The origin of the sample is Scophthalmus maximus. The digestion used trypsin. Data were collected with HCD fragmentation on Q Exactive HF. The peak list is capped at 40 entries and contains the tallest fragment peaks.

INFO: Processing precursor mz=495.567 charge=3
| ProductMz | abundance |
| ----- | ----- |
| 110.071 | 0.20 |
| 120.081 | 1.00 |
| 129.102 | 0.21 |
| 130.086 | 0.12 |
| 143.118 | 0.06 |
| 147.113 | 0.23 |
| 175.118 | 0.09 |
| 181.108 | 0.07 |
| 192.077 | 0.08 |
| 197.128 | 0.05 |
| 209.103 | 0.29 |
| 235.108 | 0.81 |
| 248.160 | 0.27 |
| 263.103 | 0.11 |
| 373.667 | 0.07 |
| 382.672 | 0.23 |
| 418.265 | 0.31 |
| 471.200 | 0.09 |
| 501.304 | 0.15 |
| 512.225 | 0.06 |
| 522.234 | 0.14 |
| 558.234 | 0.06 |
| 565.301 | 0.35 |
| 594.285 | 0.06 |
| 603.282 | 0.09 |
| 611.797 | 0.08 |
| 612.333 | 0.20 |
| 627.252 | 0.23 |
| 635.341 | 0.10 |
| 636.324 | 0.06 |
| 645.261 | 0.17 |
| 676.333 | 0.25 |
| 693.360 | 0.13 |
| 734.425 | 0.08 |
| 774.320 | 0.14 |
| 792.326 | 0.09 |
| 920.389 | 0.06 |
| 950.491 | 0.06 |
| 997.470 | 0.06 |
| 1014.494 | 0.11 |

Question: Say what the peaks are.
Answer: 110.071 is immonium H | 120.081 is immonium F | 129.102 is y1-H2O | 130.086 is y1-NH3 | 147.113 is y1 | 181.108 is int. AH-CO | 209.103 is int. AH | 235.108 is a2 | 248.160 is y2 | 263.103 is b2 | 418.265 is y4 | 471.200 is b4 | 501.304 is y5-CH4SO | 558.234 is b5 | 565.301 is y5 | 603.282 is y11-NH3^2 | 611.797 is y11^2 | 627.252 is b6-H2O | 645.261 is b6 | 676.333 is y6-NH3 | 693.360 is y6 | 774.320 is b7-H2O | 792.326 is b7 | 920.389 is b8 | 950.491 is y9-CH4SO | 997.470 is y9-NH3 | 1014.494 is y9

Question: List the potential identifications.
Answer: DFAHSSFQM[+15.9949]GLTK (near certain, 99%)

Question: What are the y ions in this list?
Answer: y1, y2, y4, y5, y6, y9 and y11.

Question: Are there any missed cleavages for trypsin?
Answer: No missed cleavages.